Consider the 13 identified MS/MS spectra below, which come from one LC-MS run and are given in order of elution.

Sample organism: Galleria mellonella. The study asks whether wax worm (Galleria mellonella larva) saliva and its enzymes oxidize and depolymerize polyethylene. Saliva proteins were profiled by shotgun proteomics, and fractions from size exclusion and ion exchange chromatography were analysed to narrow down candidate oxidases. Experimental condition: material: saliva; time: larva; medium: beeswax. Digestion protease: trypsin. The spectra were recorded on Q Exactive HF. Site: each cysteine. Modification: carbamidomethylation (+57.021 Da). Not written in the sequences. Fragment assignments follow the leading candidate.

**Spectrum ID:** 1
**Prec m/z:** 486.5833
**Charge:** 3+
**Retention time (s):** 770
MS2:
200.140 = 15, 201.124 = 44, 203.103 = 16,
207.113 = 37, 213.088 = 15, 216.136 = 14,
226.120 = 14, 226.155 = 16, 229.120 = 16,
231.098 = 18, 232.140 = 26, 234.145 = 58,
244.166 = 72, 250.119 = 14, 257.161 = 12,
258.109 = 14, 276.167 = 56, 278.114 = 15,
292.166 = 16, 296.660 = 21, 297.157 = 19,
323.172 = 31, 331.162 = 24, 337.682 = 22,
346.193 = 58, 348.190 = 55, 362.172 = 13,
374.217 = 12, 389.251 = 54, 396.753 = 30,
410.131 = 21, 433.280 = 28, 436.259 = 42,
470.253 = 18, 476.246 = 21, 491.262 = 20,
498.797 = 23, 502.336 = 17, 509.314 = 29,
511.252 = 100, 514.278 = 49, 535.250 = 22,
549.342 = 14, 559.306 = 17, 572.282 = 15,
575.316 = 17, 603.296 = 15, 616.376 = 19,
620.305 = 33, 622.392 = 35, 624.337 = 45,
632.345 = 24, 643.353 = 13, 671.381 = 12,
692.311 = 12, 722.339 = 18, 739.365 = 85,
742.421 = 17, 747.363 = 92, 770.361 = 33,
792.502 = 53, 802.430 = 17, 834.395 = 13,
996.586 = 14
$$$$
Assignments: y4 = 511.252, y6 = 739.365, y2 = 234.145, y3 = 348.190, y5 = 624.337, a2 = 207.113, b5 = 620.305, y3-NH3 = 331.162, b4 = 491.262, y6-NH3 = 722.339, y2-H2O = 216.136, b7 = 834.395
Assignment: AYKQEVDLYNSK [almost certain]

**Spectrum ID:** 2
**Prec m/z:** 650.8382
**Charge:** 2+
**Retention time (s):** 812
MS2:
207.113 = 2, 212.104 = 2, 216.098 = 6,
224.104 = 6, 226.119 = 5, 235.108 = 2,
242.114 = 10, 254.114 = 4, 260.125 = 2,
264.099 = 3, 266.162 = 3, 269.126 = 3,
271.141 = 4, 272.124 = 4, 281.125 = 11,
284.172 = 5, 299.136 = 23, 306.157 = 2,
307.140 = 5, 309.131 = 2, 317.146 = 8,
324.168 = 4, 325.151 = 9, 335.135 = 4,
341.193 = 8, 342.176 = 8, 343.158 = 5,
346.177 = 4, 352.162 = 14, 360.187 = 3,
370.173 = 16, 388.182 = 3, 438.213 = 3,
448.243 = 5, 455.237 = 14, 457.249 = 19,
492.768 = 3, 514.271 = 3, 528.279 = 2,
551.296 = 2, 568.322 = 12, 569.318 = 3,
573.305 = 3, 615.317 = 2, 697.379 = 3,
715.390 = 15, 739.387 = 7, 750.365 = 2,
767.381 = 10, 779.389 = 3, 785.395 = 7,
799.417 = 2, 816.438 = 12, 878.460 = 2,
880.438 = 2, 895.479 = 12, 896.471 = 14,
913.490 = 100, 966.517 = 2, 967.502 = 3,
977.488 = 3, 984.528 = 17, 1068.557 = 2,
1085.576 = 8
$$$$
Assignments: y8 = 913.490, b4-H2O = 299.136, y8 2+ = 457.249, y9 = 984.528, b5-H2O = 370.173, y6 = 715.390, y4 = 455.237, y8-NH3 = 896.471, y8-H2O = 895.479, y7 = 816.438, y5 = 568.322, int. SAT-H2O = 242.114, y10 = 1085.576, b4 = 317.146, y3 = 341.193, b3 = 216.098, y2 = 284.172, y8-H2O 2+ = 448.243, y3-NH3 = 324.168, int. PTF = 346.177, b5 = 388.182, y4-NH3 = 438.213, y9-NH3 = 967.502, y2-H2O = 266.162, y9 2+ = 492.768, a5 = 360.187, int. PTFLN = 573.305, y7-NH3 = 799.417, y10-NH3 = 1068.557, int. SAT = 260.125, int. NGH = 309.131, y5-NH3 = 551.296, y9-H2O = 966.517
Assignment: GSATAPTFLNGHK [almost certain]

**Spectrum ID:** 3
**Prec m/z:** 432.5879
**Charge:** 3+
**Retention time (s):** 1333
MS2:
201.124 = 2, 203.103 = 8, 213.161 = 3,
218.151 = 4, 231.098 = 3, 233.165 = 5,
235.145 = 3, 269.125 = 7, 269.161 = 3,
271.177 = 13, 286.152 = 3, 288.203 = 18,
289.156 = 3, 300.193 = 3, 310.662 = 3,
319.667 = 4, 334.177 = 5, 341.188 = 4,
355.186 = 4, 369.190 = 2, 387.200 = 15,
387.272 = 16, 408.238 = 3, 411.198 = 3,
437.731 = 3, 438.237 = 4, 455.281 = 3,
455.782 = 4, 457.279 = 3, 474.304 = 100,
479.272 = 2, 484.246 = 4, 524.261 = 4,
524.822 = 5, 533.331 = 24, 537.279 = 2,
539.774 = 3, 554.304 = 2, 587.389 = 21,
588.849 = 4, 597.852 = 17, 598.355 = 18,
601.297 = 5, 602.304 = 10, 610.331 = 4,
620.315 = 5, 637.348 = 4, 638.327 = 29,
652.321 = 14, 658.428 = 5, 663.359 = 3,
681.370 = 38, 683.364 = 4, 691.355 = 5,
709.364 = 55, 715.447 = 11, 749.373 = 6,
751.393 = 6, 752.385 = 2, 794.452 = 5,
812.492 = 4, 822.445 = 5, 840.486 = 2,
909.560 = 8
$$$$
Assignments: y4 = 474.304, b7 = 709.364, a7 = 681.370, b6 = 638.327, y10 2+ = 533.331, y5 = 587.389, y2 = 288.203, y11 2+ iso1 = 598.355, y11 2+ = 597.852, y3 = 387.272, b3 = 387.200, y2-NH3 = 271.177, y7 = 715.447, y9 = 909.560, a2 = 203.103, y6 = 658.428, b7-H2O = 691.355, y10-NH3 2+ = 524.822, a8 = 794.452, b8 = 822.445, b6-H2O = 620.315, b7 2+ = 355.186, a6 = 610.331, b6 2+ = 319.667, y11-H2O 2+ = 588.849, int. ER = 286.152, y4-NH3 = 457.279, int. RPPG = 408.238, y9 2+ = 455.281, int. VL = 213.161, b2 = 231.098, int. LSV = 300.193, b6-H2O 2+ = 310.662, b3-H2O = 369.190, int. LS = 201.124
Assignment: TERPPGALSVLR [almost certain]

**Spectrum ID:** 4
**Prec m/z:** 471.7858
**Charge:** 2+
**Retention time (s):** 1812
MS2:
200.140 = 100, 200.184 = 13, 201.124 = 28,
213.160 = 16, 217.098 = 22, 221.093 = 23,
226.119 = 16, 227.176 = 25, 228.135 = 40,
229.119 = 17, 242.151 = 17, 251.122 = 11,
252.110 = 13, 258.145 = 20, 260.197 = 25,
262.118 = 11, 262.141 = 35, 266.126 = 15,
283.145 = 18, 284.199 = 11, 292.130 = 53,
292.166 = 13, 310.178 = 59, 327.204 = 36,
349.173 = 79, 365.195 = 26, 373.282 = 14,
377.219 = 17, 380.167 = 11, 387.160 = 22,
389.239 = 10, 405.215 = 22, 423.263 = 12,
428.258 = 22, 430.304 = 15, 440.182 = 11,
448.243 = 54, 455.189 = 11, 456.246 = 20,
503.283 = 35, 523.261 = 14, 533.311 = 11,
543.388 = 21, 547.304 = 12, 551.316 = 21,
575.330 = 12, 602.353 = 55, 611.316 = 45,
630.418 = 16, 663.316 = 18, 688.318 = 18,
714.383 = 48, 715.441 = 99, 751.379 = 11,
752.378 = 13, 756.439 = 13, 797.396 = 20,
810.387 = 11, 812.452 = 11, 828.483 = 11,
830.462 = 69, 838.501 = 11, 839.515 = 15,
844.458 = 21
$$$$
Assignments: a2 = 200.140, y6 = 715.441, y5 = 602.353, b2 = 228.135, int. LVN = 327.204, y4 = 503.283, y2-H2O = 258.145, int. VNLE = 456.246, b4-NH3 = 423.263, y3 = 389.239
Assignment: NLLVNLEK [almost certain]

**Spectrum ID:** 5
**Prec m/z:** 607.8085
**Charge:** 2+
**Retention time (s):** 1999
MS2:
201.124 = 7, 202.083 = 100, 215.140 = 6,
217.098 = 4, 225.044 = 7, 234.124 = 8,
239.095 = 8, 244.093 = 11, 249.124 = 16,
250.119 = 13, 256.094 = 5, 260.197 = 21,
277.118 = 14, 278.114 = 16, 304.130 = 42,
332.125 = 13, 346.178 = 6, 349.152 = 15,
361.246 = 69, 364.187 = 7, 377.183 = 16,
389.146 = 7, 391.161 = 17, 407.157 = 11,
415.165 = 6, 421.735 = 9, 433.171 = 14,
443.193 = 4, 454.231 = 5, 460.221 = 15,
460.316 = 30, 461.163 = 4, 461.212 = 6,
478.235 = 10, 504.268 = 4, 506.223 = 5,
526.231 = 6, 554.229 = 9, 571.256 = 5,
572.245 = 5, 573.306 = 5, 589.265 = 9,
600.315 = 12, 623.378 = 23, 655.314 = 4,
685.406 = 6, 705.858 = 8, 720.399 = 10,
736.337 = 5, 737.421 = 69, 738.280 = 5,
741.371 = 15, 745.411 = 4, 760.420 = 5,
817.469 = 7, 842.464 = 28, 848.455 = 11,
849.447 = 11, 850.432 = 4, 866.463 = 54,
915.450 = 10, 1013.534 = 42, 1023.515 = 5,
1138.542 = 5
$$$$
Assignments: b2 = 202.083, y3 = 361.246, y6 = 737.421, y7 = 866.463, y8 = 1013.534, y4 = 460.316, y5 = 623.378, y2 = 260.197, int. NFE = 391.161, int. NY = 278.114, int. FE-CO = 249.124, int. NYV = 377.183, b3 = 349.152, int. FE = 277.118, int. NY-CO = 250.119, b3-NH3 = 332.125, int. EN = 244.093, y7-H2O = 848.455, int. ENY = 407.157, y6-NH3 = 720.399, int. FENY = 554.229, int. VT = 201.124, int. YVT = 364.187, int. ENY-H2O = 389.146, int. YVT-H2O = 346.178, int. TI = 215.140, int. ENYV = 506.223, b6-NH3 = 738.280
Assignment: SNFENYVTIK [almost certain]

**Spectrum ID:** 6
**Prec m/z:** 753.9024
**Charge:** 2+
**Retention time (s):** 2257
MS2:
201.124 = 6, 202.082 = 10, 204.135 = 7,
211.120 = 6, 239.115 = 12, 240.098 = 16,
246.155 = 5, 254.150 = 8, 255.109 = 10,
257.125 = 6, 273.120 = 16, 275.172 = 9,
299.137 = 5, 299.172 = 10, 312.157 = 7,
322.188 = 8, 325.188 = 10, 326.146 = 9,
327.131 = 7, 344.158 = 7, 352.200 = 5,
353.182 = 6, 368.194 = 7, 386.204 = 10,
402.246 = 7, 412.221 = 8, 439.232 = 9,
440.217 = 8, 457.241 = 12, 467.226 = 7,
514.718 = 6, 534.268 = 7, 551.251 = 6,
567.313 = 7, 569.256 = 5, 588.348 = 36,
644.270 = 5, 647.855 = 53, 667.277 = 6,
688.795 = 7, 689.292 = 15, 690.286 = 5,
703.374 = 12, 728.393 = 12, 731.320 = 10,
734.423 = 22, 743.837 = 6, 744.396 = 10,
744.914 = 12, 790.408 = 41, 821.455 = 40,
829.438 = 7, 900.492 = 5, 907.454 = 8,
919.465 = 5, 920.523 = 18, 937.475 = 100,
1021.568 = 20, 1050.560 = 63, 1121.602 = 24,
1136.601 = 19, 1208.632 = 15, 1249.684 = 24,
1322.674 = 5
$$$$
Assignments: y9 = 937.475, y10 = 1050.560, y8 = 790.408, y6 = 588.348, y11 = 1121.602, int. ANS = 273.120, y12 = 1208.632, b5 = 457.241, y7 = 703.374, int. NS = 202.082, b4 = 386.204, b3 = 299.172, int. ANS-H2O = 255.109, b5-H2O = 439.232, b5-NH3 = 440.217, y4 = 402.246, b4-H2O = 368.194, int. ANSA = 344.158, y2 = 246.155, y13 = 1322.674
Assignment: LANSAIFSDSVGVAR [almost certain]

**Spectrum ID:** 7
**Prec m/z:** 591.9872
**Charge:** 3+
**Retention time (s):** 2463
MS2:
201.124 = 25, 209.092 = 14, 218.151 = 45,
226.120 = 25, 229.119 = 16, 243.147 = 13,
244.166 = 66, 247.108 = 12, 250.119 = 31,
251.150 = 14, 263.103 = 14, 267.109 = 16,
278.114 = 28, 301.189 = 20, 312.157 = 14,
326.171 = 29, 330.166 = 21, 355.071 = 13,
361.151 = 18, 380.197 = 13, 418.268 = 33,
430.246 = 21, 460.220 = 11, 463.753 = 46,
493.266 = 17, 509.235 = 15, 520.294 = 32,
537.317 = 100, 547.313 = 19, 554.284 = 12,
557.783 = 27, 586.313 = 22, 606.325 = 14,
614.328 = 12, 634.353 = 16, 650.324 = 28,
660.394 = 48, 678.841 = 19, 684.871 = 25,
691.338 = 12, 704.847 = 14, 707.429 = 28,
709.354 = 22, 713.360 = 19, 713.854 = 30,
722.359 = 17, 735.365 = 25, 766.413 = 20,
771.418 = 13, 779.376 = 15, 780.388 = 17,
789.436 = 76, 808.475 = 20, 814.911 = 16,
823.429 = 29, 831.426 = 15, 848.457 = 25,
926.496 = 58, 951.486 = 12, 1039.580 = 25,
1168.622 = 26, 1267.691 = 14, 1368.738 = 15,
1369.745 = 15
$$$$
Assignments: y7 = 789.436, y8 = 926.496, y6 = 660.394, y8 2+ = 463.753, y2 = 218.151, y4 = 418.268, y9 2+ = 520.294, int. NY-CO = 250.119, b12-NH3 2+ = 713.854, y14 2+ = 823.429, int. NY = 278.114, b9 2+ = 557.783, y10 = 1168.622, b7 = 848.457, y2-NH3 = 201.124, b2-NH3 = 226.120, b6 = 735.365, y9 = 1039.580, y12 2+ = 684.871, parent-NH3 3+ = 586.313, int. TVE = 330.166, y13 2+ = 766.413, b11 2+ = 678.841, b12-H2O 2+ = 713.360, y5 = 547.313, b8 2+ = 493.266, b12 2+ = 722.359, y14-NH3 2+ = 814.911, y11 2+ = 634.353, int. VE = 229.119, int. HE = 267.109, y12 iso1 = 1369.745, int. ELHE = 509.235, b7-NH3 = 831.426, y12 = 1368.738, int. LH = 251.150, y11 = 1267.691, b5 = 606.325, int. TVE-H2O = 312.157, b2 = 243.147, int. ELH = 380.197, y7-H2O = 771.418, b10 2+ = 614.328
Assignment: KNYTVELHELESLAK [almost certain]

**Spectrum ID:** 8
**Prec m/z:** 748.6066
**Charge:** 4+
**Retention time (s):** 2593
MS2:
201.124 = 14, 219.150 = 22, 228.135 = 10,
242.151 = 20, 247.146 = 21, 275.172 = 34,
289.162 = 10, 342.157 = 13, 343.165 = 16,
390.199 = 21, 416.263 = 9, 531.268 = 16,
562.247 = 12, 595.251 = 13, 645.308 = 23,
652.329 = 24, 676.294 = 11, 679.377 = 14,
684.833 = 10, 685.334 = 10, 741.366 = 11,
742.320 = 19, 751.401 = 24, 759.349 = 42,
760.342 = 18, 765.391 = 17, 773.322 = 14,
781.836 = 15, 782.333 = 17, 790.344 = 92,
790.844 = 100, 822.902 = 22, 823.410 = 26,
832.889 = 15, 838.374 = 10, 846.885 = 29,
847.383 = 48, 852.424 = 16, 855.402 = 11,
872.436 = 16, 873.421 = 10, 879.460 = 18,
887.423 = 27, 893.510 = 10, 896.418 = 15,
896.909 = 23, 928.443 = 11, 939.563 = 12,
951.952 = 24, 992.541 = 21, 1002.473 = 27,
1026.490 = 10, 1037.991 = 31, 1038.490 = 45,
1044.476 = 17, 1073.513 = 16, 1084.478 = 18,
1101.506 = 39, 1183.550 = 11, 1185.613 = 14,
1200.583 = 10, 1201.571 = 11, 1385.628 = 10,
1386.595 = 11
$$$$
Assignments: b14 2+ iso1 = 790.844, b14 2+ = 790.344, b15 2+ iso1 = 847.383, y6 = 759.349, y10 = 1101.506, b15 2+ = 846.885, b16-H2O 2+ = 887.423, y5 = 645.308, y6-NH3 = 742.320, y10-NH3 = 1084.478, b14-NH3 2+ iso1 = 782.333, y9 = 1044.476, y7 = 872.436, y4 = 531.268, b16 2+ = 896.418, b14-NH3 2+ = 781.836, b3 = 342.157, b12 2+ = 676.294, y7-NH3 = 855.402, y11-NH3 = 1183.550, y11 = 1200.583, y2 = 289.162, b15-NH3 2+ = 838.374
Assignment: GHFENGETIHNDLDIVVGGDLNNNQNR [highly likely]

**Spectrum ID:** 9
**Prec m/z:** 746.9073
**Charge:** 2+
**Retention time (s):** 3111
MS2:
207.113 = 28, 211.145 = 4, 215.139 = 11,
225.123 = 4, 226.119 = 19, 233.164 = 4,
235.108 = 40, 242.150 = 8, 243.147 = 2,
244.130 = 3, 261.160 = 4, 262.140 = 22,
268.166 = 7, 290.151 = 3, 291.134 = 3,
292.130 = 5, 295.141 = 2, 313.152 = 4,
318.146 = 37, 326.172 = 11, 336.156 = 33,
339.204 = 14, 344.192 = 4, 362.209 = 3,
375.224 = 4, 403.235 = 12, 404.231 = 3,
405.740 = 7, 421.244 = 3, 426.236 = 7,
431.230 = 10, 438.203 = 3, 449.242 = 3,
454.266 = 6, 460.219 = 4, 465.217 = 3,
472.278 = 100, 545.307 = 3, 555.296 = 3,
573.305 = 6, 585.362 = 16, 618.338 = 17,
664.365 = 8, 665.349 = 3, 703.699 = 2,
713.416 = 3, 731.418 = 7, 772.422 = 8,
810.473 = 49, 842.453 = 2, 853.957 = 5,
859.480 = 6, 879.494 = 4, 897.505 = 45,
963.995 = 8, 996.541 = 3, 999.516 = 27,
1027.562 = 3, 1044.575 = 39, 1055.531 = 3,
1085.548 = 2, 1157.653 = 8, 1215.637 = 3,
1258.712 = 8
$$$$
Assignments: y4 = 472.278, y7 = 810.473, y8 = 897.505, b2 = 235.108, y9 = 1044.575, b3-H2O = 318.146, b3 = 336.156, a2 = 207.113, y2 = 262.140, int. PQ = 226.119, y5 = 585.362, int. PQL = 339.204, int. PID = 326.172, int. TL = 215.139, b4-H2O = 431.230, y10 = 1157.653, int. QL = 242.150, y11 = 1258.712, int. PQLPID = 664.365, int. SPQL = 426.236, y7 2+ = 405.740, y4-H2O = 454.266, int. SPQ = 313.152, int. LF = 261.160, int. LF-CO = 233.164, int. LP = 211.145, int. FSPQ = 460.219, y8-H2O = 879.494, y3 = 375.224, y6 = 713.416, b4 = 449.242, y2-H2O = 244.130, int. TLF = 362.209, a4 = 421.244, int. SPQ-H2O = 295.141
Assignment: YATLFSPQLPIDK [almost certain]

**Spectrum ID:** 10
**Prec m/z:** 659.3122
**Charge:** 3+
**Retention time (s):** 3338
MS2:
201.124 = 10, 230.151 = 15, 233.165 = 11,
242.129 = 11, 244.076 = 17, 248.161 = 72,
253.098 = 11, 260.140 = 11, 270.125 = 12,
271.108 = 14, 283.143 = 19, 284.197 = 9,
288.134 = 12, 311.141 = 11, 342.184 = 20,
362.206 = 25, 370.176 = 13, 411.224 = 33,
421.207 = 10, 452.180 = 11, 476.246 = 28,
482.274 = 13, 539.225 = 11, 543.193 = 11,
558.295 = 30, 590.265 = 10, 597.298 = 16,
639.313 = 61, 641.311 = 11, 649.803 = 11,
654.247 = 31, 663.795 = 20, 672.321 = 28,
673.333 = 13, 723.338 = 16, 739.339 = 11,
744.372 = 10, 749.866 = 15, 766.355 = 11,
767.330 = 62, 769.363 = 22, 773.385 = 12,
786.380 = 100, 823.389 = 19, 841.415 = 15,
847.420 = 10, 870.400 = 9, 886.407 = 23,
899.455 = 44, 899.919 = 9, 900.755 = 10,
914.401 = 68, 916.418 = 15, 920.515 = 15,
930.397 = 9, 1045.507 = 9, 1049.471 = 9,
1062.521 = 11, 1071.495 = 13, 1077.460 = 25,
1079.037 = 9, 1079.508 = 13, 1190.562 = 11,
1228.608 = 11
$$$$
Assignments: y7 = 786.380, y2 = 248.161, b9 = 914.401, b8 = 767.330, y6 = 639.313, y8 = 899.455, b7 = 654.247, y5 = 476.246, b10 = 1077.460, y4 = 362.206, a9 = 886.407, y7-NH3 = 769.363, int. FY-CO = 283.143, y2-H2O = 230.151, y9 = 1062.521, b11 = 1190.562, b6 = 539.225, a8 = 739.339, int. FY = 311.141, a10 = 1049.471, y9-NH3 = 1045.507
Assignment: GASHADDLFYLFYNGGTK [almost certain]

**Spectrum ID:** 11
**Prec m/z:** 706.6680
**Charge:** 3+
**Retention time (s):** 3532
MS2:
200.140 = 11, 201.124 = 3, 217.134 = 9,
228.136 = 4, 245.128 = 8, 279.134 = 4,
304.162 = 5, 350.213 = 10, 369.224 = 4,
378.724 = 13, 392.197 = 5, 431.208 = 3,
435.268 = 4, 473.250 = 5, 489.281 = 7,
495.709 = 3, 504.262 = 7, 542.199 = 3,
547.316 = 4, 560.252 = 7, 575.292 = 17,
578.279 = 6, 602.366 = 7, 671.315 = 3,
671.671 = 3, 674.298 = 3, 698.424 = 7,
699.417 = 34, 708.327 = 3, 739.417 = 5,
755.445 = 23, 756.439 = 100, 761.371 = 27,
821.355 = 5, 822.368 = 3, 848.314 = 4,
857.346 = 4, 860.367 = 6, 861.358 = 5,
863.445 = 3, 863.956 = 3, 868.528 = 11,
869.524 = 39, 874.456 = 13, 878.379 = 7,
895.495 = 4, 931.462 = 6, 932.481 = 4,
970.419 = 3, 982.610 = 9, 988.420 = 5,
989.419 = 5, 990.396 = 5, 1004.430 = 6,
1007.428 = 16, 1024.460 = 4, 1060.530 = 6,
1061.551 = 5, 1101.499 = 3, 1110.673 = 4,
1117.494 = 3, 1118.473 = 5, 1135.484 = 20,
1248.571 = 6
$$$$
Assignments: y6 = 761.371, y5 = 575.292, y7 = 874.456, a2 = 200.140, y4 = 504.262, y8 = 1060.530, b2 = 228.136, b9 = 848.314
Assignment: NICSGDSGGPLWLWASNQR [highly likely]

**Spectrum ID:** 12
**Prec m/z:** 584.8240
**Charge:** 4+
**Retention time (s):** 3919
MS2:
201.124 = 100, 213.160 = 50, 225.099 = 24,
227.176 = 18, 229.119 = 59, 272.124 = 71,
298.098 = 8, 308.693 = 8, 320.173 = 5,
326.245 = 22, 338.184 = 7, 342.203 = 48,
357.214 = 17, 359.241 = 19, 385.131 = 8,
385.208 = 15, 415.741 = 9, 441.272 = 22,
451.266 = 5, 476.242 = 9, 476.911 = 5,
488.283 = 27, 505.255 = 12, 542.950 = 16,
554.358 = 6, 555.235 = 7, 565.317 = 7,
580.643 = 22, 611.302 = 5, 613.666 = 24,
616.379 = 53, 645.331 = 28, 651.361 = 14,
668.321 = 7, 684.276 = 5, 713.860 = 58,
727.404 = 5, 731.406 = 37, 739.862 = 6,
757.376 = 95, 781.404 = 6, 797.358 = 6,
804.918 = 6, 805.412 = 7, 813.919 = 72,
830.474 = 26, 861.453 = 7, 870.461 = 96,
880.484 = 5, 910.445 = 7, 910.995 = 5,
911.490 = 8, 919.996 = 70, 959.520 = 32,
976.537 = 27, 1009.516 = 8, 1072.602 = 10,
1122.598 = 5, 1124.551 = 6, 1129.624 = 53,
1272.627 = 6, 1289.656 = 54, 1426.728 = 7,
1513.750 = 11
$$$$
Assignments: int. LS = 201.124, y15 2+ = 870.461, y13 2+ = 757.376, y14 2+ = 813.919, b3 = 272.124, y16 2+ = 919.996, int. DI = 229.119, y12 2+ = 713.860, y11 = 1289.656, y10 = 1129.624, y5 = 616.379, int. IV = 213.160, int. DII = 342.203, y6 = 731.406, y8 = 959.520, y11 2+ = 645.331, y17 2+ = 976.537, y4 = 488.283, y7 = 830.474, y16 3+ = 613.666, int. SH = 225.099, y15 3+ = 580.643, int. IIV = 326.245, int. VDII = 441.272, y3 = 359.241, int. II = 227.176, a4 = 357.214, y14 3+ = 542.950, b4 = 385.208, y17 3+ = 651.361, y13 3+ = 505.255, y13 = 1513.750, y9 = 1072.602, y7 2+ = 415.741, y12 3+ = 476.242, int. HC = 298.098, int. SHC = 385.131, y16-NH3 2+ = 911.490, y5 2+ = 308.693, y10 2+ = 565.317, y15-H2O 2+ = 861.453, int. LSH = 338.184, y14-NH3 2+ = 805.412, y11-NH3 = 1272.627, y14-H2O 2+ = 804.918, y16-H2O 2+ = 910.995, int. LLSH = 451.266, y19 3+ = 727.404, int. LSH-H2O = 320.173
Assignment: GVDIIVLLSHCGLEVDKELAR [almost certain]

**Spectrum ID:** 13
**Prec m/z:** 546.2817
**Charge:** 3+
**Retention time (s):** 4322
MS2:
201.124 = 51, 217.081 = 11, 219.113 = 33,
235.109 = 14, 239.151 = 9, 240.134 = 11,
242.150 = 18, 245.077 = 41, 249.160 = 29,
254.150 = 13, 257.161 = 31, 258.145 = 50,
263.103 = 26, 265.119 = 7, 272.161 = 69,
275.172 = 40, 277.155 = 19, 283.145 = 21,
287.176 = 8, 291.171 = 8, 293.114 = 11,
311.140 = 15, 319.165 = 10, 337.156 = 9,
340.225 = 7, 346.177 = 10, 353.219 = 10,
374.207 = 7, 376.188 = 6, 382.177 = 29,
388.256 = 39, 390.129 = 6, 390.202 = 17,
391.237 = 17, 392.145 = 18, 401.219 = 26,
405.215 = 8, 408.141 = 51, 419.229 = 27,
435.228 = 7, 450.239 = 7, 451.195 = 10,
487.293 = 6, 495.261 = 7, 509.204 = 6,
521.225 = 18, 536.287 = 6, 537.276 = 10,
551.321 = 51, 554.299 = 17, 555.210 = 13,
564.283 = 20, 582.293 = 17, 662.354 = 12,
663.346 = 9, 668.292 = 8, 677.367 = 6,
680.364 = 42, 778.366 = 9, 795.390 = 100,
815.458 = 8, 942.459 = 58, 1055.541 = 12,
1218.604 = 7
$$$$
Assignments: y6 = 795.390, b3 = 272.161, y7 = 942.459, int. DEY = 408.141, b2 = 201.124, y4 = 551.321, y2-NH3 = 258.145, y5 = 680.364, int. DE = 245.077, y2 = 275.172, y3 = 388.256, int. AF = 219.113, y2-H2O = 257.161, int. AFY = 382.177, int. YL-CO = 249.160, b4 = 419.229, int. FD = 263.103, b4-H2O = 401.219, int. FY-CO = 283.145, b5-H2O = 564.283, int. YL = 277.155, int. FDE = 392.145, int. DEYL = 521.225, int. LQ = 242.150, a4 = 391.237, b5 = 582.293, a5 = 554.299, int. FY = 311.140, int. FD-CO = 235.109, b3-H2O = 254.150, int. FDEY = 555.210, y5-H2O = 662.354, y8 = 1055.541, int. EY = 293.114, int. DE-CO = 217.081, y6-NH3 = 778.366, int. YLQ = 405.215, int. EY-CO = 265.119, y9 = 1218.604, int. LAFY = 495.261, b6-H2O = 677.367, int. DEY-H2O = 390.129, int. LFD = 376.188
Assignment: SLAFYLFDEYLQK [almost certain]